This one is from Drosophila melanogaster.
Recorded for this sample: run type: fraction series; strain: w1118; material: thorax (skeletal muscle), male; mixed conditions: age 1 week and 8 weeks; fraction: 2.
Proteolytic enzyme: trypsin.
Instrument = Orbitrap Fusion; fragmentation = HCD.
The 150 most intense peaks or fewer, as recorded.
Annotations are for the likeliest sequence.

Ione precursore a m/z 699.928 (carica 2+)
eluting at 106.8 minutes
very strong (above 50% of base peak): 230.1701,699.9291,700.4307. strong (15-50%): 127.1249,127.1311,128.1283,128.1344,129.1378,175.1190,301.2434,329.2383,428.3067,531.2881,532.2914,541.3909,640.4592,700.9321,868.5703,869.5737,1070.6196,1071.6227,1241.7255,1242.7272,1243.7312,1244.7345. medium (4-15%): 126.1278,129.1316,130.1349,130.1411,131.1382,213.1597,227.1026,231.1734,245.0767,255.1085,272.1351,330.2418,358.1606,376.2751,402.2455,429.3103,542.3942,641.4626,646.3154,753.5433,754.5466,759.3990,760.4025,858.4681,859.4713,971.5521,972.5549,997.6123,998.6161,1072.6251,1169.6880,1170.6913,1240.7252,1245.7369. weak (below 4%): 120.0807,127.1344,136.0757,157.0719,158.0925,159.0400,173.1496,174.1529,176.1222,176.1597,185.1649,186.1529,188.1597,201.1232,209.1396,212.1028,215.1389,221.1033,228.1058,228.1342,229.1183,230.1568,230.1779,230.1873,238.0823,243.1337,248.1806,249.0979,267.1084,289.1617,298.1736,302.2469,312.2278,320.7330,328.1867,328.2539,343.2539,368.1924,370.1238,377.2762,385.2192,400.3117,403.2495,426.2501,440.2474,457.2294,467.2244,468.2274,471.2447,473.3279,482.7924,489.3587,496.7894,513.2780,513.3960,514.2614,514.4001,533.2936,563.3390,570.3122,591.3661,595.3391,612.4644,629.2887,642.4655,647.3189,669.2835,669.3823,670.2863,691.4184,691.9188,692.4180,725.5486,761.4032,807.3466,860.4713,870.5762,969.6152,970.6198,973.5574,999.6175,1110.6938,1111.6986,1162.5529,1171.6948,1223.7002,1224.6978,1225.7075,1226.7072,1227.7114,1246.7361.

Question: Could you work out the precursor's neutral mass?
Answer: From (m/z − 1.00728) × 2 we get 1397.841 Da.

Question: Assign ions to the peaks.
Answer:
m/z 126.1278: tag reporter
m/z 127.1249: tag reporter
m/z 127.1311: tag reporter
m/z 127.1344: tag reporter
m/z 128.1283: tag reporter
m/z 128.1344: tag reporter
m/z 129.1316: tag reporter
m/z 129.1378: tag reporter
m/z 130.1349: tag reporter
m/z 130.1411: tag reporter
m/z 131.1382: tag reporter
m/z 158.0925: y1-NH3
m/z 175.1190: y1
m/z 176.1222: y1 13C
m/z 185.1649: int. VL-CO
m/z 201.1232: int. ID-CO
m/z 213.1597: int. VL
m/z 215.1389: int. EL-CO
m/z 228.1342: int. LN
m/z 229.1183: int. ID
m/z 230.1701: whole tag
m/z 231.1734: whole tag 13C
m/z 243.1337: int. EL
m/z 245.0767: int. DE
m/z 272.1351: y2-NH3
m/z 289.1617: y2
m/z 301.2434: a1
m/z 302.2469: a1 13C
m/z 312.2278: int. VLV
m/z 328.1867: int. VID
m/z 329.2383: b1
m/z 330.2418: b1 13C
m/z 358.1606: int. IDE
m/z 385.2192: y3-NH3
m/z 400.3117: a2
m/z 402.2455: y3
m/z 403.2495: y3 13C
m/z 428.3067: b2
m/z 429.3103: b2 13C
m/z 457.2294: int. VIDE
m/z 471.2447: int. IDEL
m/z 513.2780: y4-H2O
m/z 513.3960: a3
m/z 514.2614: y4-NH3
m/z 514.4001: a3 13C
m/z 531.2881: y4
m/z 532.2914: y4 13C
m/z 533.2936: y4 13C2
m/z 541.3909: b3
m/z 542.3942: b3 13C
m/z 612.4644: a4
m/z 629.2887: y5-NH3
m/z 640.4592: b4
m/z 641.4626: b4 13C
m/z 642.4655: b4 13C2
m/z 646.3154: y5
m/z 647.3189: y5 13C
m/z 691.4184: precursor-NH3++
m/z 691.9188: precursor-NH3++ 13C
m/z 692.4180: precursor-NH3++ 13C2
m/z 699.9291: precursor++
m/z 725.5486: a5
m/z 753.5433: b5
m/z 754.5466: b5 13C
m/z 759.3990: y6
m/z 760.4025: y6 13C
m/z 761.4032: y6 13C2
m/z 858.4681: y7
m/z 859.4713: y7 13C
m/z 860.4713: y7 13C2
m/z 868.5703: b6
m/z 869.5737: b6 13C
m/z 870.5762: b6 13C2
m/z 969.6152: a7
m/z 970.6198: a7 13C
m/z 971.5521: y8
m/z 972.5549: y8 13C
m/z 973.5574: y8 13C2
m/z 997.6123: b7
m/z 998.6161: b7 13C
m/z 999.6175: b7 13C2
m/z 1070.6196: y9
m/z 1071.6227: y9 13C
m/z 1072.6251: y9 13C2
m/z 1110.6938: b8
m/z 1111.6986: b8 13C

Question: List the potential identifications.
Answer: [+229.1629]-VVLVIDELNR (confidence 99%)

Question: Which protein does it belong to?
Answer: Elongator complex protein 5 (Elp5, Q24050), residues 12 to 21.

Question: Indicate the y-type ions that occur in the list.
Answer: y1, y2, y3, y4, y5, y6, y7, y8 and y9.

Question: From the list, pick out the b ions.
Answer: b1, b2, b3, b4, b5, b6, b7 and b8.